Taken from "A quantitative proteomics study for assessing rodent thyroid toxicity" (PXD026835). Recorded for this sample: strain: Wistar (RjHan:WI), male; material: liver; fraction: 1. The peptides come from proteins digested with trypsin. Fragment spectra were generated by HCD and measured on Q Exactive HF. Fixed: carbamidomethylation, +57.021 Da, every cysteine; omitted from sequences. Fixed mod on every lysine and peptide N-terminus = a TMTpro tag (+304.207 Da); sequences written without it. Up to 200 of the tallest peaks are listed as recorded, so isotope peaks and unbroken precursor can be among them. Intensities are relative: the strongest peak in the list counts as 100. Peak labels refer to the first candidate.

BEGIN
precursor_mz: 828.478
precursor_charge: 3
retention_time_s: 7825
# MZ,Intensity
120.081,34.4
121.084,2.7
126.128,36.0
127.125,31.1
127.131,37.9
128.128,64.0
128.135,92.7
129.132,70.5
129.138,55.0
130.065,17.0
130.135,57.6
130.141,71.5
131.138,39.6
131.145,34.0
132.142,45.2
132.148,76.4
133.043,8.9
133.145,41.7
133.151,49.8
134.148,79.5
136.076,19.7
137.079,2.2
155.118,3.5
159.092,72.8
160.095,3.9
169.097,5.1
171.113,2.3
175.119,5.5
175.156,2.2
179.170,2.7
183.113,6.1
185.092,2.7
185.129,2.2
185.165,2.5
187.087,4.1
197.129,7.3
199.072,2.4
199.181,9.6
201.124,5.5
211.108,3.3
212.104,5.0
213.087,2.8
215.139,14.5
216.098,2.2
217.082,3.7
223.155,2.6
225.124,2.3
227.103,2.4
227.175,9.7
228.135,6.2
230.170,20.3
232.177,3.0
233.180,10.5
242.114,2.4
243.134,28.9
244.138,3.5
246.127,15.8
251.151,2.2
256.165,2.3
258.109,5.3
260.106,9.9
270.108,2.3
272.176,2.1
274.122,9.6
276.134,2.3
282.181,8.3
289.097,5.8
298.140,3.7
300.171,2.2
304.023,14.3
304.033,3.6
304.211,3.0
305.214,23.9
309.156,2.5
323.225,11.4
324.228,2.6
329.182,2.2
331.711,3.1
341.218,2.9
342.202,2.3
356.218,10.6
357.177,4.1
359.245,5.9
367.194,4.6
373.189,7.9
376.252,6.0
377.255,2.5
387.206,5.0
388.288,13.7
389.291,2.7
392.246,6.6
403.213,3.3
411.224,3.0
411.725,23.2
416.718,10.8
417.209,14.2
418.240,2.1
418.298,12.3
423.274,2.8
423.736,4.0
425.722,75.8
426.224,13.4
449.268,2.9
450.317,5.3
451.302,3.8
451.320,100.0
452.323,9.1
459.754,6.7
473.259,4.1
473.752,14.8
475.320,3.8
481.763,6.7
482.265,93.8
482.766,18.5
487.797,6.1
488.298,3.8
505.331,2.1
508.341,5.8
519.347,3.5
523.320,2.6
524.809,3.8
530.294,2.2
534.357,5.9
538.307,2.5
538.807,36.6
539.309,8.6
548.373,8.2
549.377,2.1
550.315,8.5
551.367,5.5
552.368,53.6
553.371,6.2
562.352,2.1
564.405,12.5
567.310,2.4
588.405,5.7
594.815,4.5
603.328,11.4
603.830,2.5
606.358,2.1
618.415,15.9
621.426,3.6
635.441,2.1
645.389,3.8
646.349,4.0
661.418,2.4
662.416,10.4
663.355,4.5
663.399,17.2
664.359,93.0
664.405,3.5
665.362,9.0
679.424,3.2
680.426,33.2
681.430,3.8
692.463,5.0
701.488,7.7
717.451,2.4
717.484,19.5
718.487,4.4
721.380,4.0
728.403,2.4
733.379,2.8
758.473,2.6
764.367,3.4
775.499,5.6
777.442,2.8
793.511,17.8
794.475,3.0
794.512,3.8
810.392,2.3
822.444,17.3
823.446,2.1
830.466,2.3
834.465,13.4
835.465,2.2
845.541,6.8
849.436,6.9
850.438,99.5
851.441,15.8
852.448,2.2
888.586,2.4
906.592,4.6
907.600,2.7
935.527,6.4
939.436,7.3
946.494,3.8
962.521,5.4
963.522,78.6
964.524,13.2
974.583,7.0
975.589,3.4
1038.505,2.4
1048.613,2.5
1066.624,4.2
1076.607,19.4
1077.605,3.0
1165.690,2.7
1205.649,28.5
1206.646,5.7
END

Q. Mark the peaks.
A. 451.320: y1 +K, 552.368: y2 +T, 680.426: y3 +Q, 793.511: y4 +I, 906.592: y5 +L, 1066.624: y6 +C, 1165.690: y7 +V, 392.246: b1 +S, 449.268: b2 +G, 550.315: b3 +T, 664.359: b4 +N, 850.438: b5 +W, 963.522: b6 +L, 1076.607: b7 +I, 1205.649: b8 +E, 534.357: y2-18, 662.416: y3-18, 663.399: y3-17, 331.711: y3-18(2+), 775.499: y4-18, 888.586: y5-18, 1048.613: y6-18, 524.809: y6-18(2+), 646.349: b4-18, 946.494: b6-17, 822.444: a5, 935.527: a6, 199.181: int(LI-28), 215.139: int(IE-28), 216.098: int(TN), 225.124: int(IE-18), 227.175: int(LI), 243.134: int(IE), 246.127: int(CL-28), 260.106: int(VC), 272.176: int(WL-28), 274.122: int(CL), 300.171: int(WL), 342.202: int(EIV), 356.218: int(LIE), 373.189: int(IVC), 387.206: int(CLI), 133.043: Imm-C(cam), 159.092: Imm-W, 305.214: tag ion, 126.128: reporter, 127.125: reporter, 127.131: reporter, 128.128: reporter, 128.135: reporter, 129.132: reporter, 129.138: reporter, 130.135: reporter, 130.141: reporter, 131.138: reporter, 131.145: reporter, 132.142: reporter, 132.148: reporter, 133.145: reporter, 133.151: reporter, 134.148: reporter, 160.095: Imm-W isotope, 244.138: int(IE) isotope, 452.323: y1 isotope, 553.371: y2 isotope, 664.405: y3-17 isotope, 665.362: b4 isotope, 681.430: y3 isotope, 794.512: y4 isotope, 823.446: a5 isotope, 851.441: b5 isotope, 852.448: b5 2nd isotope, 907.600: y5 isotope, 964.524: b6 isotope, 1077.605: b7 isotope, 1206.646: b8 isotope

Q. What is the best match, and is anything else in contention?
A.
* SGTNWLIEIVCLIQTK (prob. 99%)

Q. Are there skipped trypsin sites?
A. Zero.

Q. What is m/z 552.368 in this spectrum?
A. That's y2 at m/z 552.368, in other words the last 2 residues (TK), charge 1+.

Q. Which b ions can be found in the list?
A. b1, b2, b3, b4, b5, b6, b7 and b8.